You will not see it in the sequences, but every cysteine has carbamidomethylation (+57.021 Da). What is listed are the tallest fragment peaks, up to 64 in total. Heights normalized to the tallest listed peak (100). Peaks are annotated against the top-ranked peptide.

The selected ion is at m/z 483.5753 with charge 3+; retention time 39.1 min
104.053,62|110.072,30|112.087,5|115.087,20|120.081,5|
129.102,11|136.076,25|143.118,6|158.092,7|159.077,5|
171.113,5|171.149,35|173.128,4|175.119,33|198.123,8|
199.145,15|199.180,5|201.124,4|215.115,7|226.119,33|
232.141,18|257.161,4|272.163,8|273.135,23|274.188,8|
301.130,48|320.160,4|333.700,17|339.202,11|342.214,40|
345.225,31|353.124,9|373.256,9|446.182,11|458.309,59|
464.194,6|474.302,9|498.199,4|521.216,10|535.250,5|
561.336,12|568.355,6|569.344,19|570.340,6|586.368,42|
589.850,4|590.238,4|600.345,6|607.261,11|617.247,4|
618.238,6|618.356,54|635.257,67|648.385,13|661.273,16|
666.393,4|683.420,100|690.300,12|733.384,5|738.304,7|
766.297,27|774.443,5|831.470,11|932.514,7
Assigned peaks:
m/z 175.119: y1 +R
m/z 232.141: y2 +G
m/z 345.225: y3 +L
m/z 458.309: y4 +L
m/z 586.368: y5 +Q
m/z 683.420: y6 +P
m/z 342.214: y6^2+
m/z 301.130: b2 +HY
m/z 464.194: b3 +Y
m/z 521.216: b4 +G
m/z 635.257: b5 +N
m/z 766.297: b6 +M
m/z 158.092: y1-NH3
m/z 215.115: y2-NH3
m/z 569.344: y5-NH3
m/z 666.393: y6-NH3
m/z 333.700: y6-NH3^2+
m/z 446.182: b3-H2O
m/z 617.247: b5-H2O
m/z 273.135: a2
m/z 607.261: a5
m/z 738.304: a6
m/z 143.118: internal LG-CO
m/z 171.113: internal LG
m/z 198.123: internal PQ-CO
m/z 226.119: internal PQ
m/z 339.202: internal PQL
m/z 498.199: internal YYGN
m/z 104.053: imm M
m/z 110.072: imm H
m/z 112.087: imm R-NH3
m/z 136.076: imm Y
Potential peptides:
#1 HYYGNMPQLLGR - very strong, 99%
PTMs: none
Elemental formula: C65H97N19O17S
Share of listed intensity explained: 70%
Cleavages seen: 10 of 11
From protein: L-alanine:N-amidino-3-keto-scyllo-inosamine aminotransferase (FRAAL4640, Q0RGV4)
Protein's organism: Frankia alni
Likely also present: VVVGYTGGVGSTVVR (3+), giving b2 199.145, y2 274.188, y3 373.256, y4 474.302, y5 561.336, y6 618.356, b8 733.384, y8 774.443, y9 831.470, y10 932.514

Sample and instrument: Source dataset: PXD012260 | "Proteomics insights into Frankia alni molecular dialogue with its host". Source species: Frankia alni ACN14a. The sample: strain: ACN14a. enzyme=trypsin. What were the spectra measured on? Q Exactive.